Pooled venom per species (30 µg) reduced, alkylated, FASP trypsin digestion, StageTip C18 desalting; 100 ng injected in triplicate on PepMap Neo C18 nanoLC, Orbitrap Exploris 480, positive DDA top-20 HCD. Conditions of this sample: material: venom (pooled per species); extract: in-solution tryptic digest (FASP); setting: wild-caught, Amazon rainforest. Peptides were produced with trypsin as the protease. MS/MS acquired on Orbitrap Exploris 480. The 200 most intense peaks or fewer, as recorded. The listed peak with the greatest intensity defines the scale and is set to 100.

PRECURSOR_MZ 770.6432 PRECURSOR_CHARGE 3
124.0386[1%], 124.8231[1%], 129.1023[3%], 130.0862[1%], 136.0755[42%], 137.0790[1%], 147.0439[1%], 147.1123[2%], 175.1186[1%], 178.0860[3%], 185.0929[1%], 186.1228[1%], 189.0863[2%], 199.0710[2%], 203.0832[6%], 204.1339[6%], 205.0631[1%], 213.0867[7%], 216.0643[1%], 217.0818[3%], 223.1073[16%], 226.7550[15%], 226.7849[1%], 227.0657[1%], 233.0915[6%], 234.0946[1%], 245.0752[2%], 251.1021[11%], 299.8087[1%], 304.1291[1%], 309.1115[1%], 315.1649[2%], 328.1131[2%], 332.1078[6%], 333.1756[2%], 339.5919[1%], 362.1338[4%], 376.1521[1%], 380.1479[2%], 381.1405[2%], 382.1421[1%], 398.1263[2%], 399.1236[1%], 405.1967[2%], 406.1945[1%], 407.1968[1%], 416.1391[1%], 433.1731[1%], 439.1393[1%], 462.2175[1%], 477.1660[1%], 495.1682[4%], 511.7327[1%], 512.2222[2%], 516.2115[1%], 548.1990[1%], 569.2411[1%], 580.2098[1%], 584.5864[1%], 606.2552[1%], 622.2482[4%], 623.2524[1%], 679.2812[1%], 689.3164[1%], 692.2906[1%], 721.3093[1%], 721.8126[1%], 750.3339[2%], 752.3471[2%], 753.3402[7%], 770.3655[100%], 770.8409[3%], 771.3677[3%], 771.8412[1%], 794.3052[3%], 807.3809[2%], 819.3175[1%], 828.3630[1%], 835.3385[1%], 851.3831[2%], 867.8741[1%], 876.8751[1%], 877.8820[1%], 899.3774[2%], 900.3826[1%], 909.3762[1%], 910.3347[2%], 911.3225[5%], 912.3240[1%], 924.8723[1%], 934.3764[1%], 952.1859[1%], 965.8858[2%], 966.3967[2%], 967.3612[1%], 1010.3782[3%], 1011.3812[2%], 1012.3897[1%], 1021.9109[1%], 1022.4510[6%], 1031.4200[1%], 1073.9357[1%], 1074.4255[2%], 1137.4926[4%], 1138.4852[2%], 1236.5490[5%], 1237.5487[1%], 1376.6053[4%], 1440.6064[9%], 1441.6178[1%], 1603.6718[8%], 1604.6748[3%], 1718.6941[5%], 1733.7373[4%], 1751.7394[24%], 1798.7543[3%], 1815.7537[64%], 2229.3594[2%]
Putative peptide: YSEDPDYGM(ox)VDNGTKC(cam)EEGK, confident, 99%
Calculated mass: 2308.9100 Da; Explained intensity: 59%; Bonds covered: 18 of 19; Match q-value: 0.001; Order taken from the database: N12-G13
Ion assignments:
- y1, 147.1123
- y2, 204.1339
- y3, 333.1756
- y4, 462.2175
- y5, 622.2482
- y6, 750.3339
- y7, 851.3831
- y9, 1022.4510
- y9++, 511.7327
- y10, 1137.4926
- y10++, 569.2411
- y11, 1236.5490
- y12++, 692.2906
- y13, 1440.6064
- y14, 1603.6718
- y15, 1718.6941
- y16, 1815.7537
- y17++, 965.8858
- y19++, 1073.9357
- b2, 251.1021
- b3, 380.1479
- b4, 495.1682
- b16++, 924.8723
- y1-H2O, 129.1023
- y1-NH3, 130.0862
- y2-H2O, 186.1228
- y3-H2O, 315.1649
- y13-CH4SO, 1376.6053
- y16-CH4SO, 1751.7394
- y16-NH3, 1798.7543
- y16-H2O++, 899.3774
- y18-NH3++, 1021.9109
- b2-H2O, 233.0915
- b3-H2O, 362.1338
- b4-H2O, 477.1660
- a2, 223.1073
- internal DP-CO, 185.0929
- internal SE-CO, 189.0863
- internal SE-H2O, 199.0710
- internal GM(ox), 205.0631
- internal DP, 213.0867
- internal SE, 217.0818
- internal ED-H2O, 227.0657
- internal ED, 245.0752
- internal GM(ox)V, 304.1291
- internal DPD, 328.1131
- internal SED, 332.1078
- internal PDY, 376.1521
- internal PDYG, 433.1731
- internal PDYGM(ox), 580.2098
- Imm-Y, 136.0755
- Imm-Y isotope, 137.0790
- b2-H2O isotope, 234.0946
- y5 isotope, 623.2524
- y11 isotope, 1237.5487
- y13 isotope, 1441.6178
- y14 isotope, 1604.6748